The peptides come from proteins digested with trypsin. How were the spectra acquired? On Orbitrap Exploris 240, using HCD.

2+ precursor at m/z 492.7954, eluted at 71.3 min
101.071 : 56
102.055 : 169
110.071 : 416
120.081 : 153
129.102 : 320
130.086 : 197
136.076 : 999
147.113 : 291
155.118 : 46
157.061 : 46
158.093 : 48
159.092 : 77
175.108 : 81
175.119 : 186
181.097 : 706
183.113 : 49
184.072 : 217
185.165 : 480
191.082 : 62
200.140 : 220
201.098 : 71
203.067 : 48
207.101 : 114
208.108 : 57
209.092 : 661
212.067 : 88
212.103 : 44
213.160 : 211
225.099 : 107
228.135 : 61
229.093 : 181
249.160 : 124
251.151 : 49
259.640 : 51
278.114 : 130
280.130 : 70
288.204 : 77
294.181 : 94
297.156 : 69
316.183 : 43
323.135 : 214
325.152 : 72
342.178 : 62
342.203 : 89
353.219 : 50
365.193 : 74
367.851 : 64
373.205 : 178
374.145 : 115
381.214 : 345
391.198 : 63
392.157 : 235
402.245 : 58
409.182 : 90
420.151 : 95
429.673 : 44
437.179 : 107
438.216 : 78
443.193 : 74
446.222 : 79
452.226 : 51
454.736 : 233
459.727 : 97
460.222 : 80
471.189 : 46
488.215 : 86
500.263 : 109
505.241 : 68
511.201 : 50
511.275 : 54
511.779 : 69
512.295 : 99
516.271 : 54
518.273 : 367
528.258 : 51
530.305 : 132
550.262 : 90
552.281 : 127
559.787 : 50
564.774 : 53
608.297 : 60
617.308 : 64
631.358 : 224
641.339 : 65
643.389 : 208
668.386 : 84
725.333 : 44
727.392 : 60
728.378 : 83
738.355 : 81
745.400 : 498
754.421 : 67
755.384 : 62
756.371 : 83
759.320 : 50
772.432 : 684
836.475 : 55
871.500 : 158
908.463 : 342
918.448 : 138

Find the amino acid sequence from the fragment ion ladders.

The precursor m/z of 492.7954 at charge 2+ translates to a neutral mass of 983.576 Da.

y ions: C-terminus first, starting mass water plus a proton (19.018):
y1 175.119: +156.101 = R
y3 402.245: +227.126 = a gap (could be A + R, or L/I + N, or Q + V, in either order)
y4 530.305: +128.060 = Q
y5 643.389: +113.084 = L/I
y6 772.432: +129.043 = E
y7 871.500: +99.068 = V
Subtracting the last y ion from MH+: 113.08 = L/I

With a proton (1.007) as the starting point, the b ladder from the N-terminus reads:
b2 213.160: +212.153 = a gap (could be L/I + V, in either order)
b3 342.203: +129.043 = E

Reading, N- to C-terminus: LVELQ[227.126 Da]R (unresolved stretches are given as masses). L is written for L/I.

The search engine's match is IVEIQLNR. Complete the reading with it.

227.126: LN, 227.127 by calculation
Peptide mass: 983.576 Da (calculated).

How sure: 0.98
Peak labels:
imm Q 101.07
imm E 102.06
y1-NH3+ 158.09
y1+ 175.12
a2+ 185.17
b2+ 213.16
b3+ 342.20
y3+ 402.25
y4-H2O+ 512.30
y4+ 530.31
y5+ 643.39
y6-H2O+ 754.42
y6+ 772.43
y7+ 871.50